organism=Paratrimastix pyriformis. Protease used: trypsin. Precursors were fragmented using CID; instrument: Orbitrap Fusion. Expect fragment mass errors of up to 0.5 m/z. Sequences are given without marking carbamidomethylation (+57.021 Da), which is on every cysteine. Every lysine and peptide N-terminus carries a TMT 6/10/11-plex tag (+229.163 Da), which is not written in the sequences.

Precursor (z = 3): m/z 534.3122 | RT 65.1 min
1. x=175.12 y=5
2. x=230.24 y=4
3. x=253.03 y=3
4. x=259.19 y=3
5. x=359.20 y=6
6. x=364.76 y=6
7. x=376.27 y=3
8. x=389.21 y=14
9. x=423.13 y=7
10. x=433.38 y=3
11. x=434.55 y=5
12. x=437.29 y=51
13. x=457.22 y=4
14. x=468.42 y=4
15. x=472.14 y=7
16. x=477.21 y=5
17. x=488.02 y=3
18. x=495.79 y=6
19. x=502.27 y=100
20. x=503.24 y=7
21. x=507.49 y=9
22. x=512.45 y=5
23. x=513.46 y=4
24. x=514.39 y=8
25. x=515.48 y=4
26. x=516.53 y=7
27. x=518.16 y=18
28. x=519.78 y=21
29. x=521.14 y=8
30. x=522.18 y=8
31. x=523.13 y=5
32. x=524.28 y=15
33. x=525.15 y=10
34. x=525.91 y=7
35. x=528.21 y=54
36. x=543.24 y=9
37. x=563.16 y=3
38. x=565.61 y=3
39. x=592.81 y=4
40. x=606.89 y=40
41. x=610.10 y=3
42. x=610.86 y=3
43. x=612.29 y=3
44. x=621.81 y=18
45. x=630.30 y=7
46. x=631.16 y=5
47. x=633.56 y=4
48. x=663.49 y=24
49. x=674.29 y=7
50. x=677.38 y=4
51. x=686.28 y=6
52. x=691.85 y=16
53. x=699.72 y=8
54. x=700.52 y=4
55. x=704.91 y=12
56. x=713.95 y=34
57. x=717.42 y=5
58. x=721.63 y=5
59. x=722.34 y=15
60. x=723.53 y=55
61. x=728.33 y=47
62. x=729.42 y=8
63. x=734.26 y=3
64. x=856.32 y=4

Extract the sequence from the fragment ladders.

The precursor at m/z 534.3122 with charge 3+ has a neutral mass of 1599.915 Da.

y ions, from the C-terminus, starting at water plus a proton (19.018):
y1 175.12: +156.10 = R
y3 389.21: +214.09 = a gap consistent with D + V, or L/I + T
y4 518.16: +128.95 = E
y6 728.33: +210.17 = a gap consistent with L/I + P
Last y -> MH+ (whole peptide): 872.59 = a gap that this step does not resolve

b ions, from the N-terminus, starting at a proton (1.007):
b1 359.20: +358.19 = E with the terminal +229.16
b2 472.14: +112.94 = L/I
b3 543.24: +71.10 = A
b4 630.30: +87.06 = S
b5 717.42: +87.12 = S

Across the two ladders, b 717.42 to the complement of y 728.33: 156.18 = R

These steps get as far as ELASSR[210.17 Da]E[214.09 Da]R, leaving the gaps open. Each L may be isoleucine.

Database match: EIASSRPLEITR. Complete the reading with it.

210.17: PL, 210.137 by calculation
214.09: IT, 214.132 by calculation
The peptide's calculated mass is 1599.915 Da.

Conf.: almost certain
Fragment matches: 528.21 (parent-H2O+++); 437.29 (b6++); 728.33 (y6); 606.89 (b9++); 713.95 (b11++); 663.49 (b10++); 621.81 (y11++); 518.16 (y4); 389.21 (y3); 704.91 (b11-H2O++); 543.24 (b3); 729.42 (y6 isotope); 630.30 (b4); 472.14 (b2); 364.76 (y6++); 359.20 (b1); 175.12 (y1); 717.42 (b5); 612.29 (b4-H2O)